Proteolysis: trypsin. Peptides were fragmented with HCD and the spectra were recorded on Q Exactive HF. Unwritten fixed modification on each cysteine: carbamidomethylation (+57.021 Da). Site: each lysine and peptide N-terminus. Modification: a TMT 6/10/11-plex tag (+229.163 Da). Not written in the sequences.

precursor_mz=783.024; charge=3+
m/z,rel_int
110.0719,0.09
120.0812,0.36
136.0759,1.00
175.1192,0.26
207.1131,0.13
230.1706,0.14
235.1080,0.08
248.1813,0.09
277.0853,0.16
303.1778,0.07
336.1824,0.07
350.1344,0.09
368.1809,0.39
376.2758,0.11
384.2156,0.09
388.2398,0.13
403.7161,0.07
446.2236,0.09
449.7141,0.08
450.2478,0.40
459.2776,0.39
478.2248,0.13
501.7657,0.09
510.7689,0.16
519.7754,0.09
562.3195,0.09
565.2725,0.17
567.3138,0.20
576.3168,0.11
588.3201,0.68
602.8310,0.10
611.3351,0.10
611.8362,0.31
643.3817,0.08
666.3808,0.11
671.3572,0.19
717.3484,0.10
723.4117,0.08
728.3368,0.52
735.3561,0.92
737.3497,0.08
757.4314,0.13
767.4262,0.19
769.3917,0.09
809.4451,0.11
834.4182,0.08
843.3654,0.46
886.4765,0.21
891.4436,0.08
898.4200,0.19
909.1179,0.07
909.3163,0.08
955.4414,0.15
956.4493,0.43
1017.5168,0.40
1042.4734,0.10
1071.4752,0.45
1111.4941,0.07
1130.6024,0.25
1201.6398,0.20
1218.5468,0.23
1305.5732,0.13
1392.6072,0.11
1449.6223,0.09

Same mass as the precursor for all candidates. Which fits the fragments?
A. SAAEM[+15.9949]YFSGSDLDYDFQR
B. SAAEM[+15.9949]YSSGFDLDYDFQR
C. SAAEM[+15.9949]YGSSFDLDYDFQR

The answer is C, SAAEM[+15.9949]YGSSFDLDYDFQR. Match counts for b and y ions: 14 for A, 15 for B and 19 for C.

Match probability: 0.90
Fragment annotation: y(1) at 175.1192, y(2) at 303.1778, y(3) at 450.2478, y(4) at 565.2725, y(5) at 728.3368, y(6) at 843.3654, y(7) at 956.4493, y(8) at 1071.4752, y(9) at 1218.5468, y(10) at 1305.5732, y(11) at 1392.6072, y(12) at 1449.6223, b(2) at 388.2398, b(3) at 459.2776, b(4) at 588.3201, b(5) at 735.3561, b(6) at 898.4200, b(7) at 955.4414, b(8) at 1042.4734, b(5)-CH4SO at 671.3572, b(5)-H2O at 717.3484, b(6)-CH4SO at 834.4182, b(7)-CH4SO at 891.4436, b(9)-H2O at 1111.4941, int. SF-CO at 207.1131, int. SF at 235.1080, int. EM[+15.9949] at 277.0853, int. SFD at 350.1344, imm(F) at 120.0812, imm(Y) at 136.0759, cleaved tag at 230.1706